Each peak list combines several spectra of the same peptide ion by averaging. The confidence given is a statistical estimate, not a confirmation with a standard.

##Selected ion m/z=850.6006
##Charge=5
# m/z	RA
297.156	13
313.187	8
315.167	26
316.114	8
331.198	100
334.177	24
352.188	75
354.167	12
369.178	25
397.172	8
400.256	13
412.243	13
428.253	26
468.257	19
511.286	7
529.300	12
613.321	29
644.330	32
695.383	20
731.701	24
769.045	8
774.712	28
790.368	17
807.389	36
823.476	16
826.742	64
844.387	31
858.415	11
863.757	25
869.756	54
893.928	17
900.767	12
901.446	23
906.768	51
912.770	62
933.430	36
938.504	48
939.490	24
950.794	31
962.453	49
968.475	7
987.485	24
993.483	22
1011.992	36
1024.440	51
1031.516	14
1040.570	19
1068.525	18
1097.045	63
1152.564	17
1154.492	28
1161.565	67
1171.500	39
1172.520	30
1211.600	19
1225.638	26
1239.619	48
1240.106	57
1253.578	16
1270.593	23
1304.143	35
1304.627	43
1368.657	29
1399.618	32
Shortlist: {"VTN(+0.98)LTDYGC(+57.02)FVEIEEGVEGLVHVSEMDWTN(+0.98)KNIHPSK": 0.98}
Calculated monoisotopic mass: 4247.9667 Da; Bonds covered: 17 of 36; Protein: Small ribosomal subunit protein bS1 (rpsA, P0AG67); Protein positions: 284-320; Taxon: Escherichia coli; Residues whose order the peaks leave open: V1-V11, E12-I13, G16-V17, S24-D27, W28-T29, N32-I33, P35-K37
Peak identities: 331.198 -> y3, 468.257 -> y4, 695.383 -> y6, 823.476 -> y7, 412.243 -> y7++, 938.504 -> y8, 1225.638 -> y10, 613.321 -> y10++, 844.387 -> y14++, 893.928 -> y15++, 962.453 -> y16++, 1011.992 -> y17++, 1068.525 -> y18++, 1097.045 -> y19++, 731.701 -> y19+++, 1161.565 -> y20++, 774.712 -> y20+++, 1239.619 -> y22++, 826.742 -> y22+++, 1304.143 -> y23++, 869.756 -> y23+++, 1368.657 -> y24++, 912.770 -> y24+++, 993.483 -> y26+++, 313.187 -> y3-H2O, 1152.564 -> y20-H2O++, 790.368 -> b7-H2O, 1154.492 -> b10-H2O, 316.114 -> int EEG, 1240.106 -> y22++ isotope, 1304.627 -> y23++ isotope

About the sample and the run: Material from Escherichia coli was analysed. Note that fragmentation was by HCD.